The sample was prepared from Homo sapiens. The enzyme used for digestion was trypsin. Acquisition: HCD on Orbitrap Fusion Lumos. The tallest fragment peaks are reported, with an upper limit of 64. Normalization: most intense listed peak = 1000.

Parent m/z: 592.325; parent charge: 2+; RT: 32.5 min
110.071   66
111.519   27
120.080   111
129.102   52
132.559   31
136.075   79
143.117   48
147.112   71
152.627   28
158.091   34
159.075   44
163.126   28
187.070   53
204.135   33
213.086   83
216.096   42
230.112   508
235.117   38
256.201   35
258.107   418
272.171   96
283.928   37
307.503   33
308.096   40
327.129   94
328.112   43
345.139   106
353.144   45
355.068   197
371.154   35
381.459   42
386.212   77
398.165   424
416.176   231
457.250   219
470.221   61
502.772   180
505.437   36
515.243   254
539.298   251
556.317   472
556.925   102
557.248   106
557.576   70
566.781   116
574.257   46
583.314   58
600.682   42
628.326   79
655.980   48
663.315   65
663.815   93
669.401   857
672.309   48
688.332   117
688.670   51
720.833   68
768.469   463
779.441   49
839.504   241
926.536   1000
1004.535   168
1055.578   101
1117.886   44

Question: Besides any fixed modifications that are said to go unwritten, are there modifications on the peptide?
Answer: Yep: carbamidomethylation on the N-terminus.

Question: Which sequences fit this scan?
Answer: [+57.0215]-AESAVIVANPR
Confidence: 85%

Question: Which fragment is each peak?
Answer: y1-NH3 at 158.09 | internal-SA at 159.08 | a2 at 230.11 | b2 at 258.11 | y2 at 272.17 | b3-H2O at 327.13 | b3 at 345.14 | y3 at 386.21 | b4-H2O at 398.17 | b4 at 416.18 | y4 at 457.25 | b5 at 515.24 | y5 at 556.32 | prec-H2O(2+) at 583.31 | b6 at 628.33 | y6 at 669.40 | y7 at 768.47 | y8 at 839.50 | y9 at 926.54 | y10 at 1055.58

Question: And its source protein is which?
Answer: Reticulon-4 (RTN4, Q9NQC3), residues 310 to 320.

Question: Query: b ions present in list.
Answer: b2, b3, b4, b5 and b6.

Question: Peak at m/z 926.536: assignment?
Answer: The m/z 926.536 peak is y9, meaning the last 9 residues (SAVIVANPR), charge 1+.